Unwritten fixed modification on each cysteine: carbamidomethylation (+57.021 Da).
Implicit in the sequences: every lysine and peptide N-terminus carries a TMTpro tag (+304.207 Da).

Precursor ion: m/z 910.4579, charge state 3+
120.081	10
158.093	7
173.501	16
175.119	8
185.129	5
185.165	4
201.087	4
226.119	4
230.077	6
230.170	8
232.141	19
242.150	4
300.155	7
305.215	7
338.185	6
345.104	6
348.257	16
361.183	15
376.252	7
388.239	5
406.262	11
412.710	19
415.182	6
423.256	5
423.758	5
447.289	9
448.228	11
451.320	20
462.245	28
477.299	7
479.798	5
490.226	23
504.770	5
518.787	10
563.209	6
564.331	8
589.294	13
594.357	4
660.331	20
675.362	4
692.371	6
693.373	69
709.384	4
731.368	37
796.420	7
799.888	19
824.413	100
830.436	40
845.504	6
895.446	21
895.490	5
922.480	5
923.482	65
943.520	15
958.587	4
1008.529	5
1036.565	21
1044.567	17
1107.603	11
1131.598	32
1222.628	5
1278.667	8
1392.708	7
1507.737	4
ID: TASEMVLADDNFSTIVAAVEEGR (confident, 99%)
Modified residues: only the fixed ones; Molecular formula: C110[13C]7H190N28[15N]2O42S; Theoretical neutral mass: 2728.3550 Da; Residues whose order the peaks leave open: none
Fragment matches:
m/z 120.081: immonium F
m/z 158.093: y1-NH3
m/z 175.119: y1
m/z 185.129: internal LA
m/z 230.077: internal DN
m/z 232.141: y2
m/z 242.150: internal VAA
m/z 300.155: internal LAD
m/z 305.215: intact tag
m/z 345.104: internal DDN
m/z 361.183: y3
m/z 406.262: b1
m/z 415.182: internal LADD
m/z 477.299: b2
m/z 490.226: y4
m/z 564.331: b3
m/z 589.294: y5
m/z 660.331: y6
m/z 675.362: b4-H2O
m/z 693.373: b4
m/z 731.368: y7
m/z 796.420: a5
m/z 824.413: b5
m/z 830.436: y8
m/z 895.490: a6
m/z 923.482: b6
m/z 943.520: y9
m/z 1036.565: b7
m/z 1044.567: y10
m/z 1107.603: b8
m/z 1131.598: y11
m/z 1222.628: b9
m/z 1278.667: y12
m/z 1392.708: y13
m/z 1507.737: y14

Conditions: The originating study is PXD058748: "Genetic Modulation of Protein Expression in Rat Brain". The sample was sourced from Rattus norvegicus. The sample: material: whole brain. Digestion: trypsin. Acquired on Orbitrap Fusion with HCD.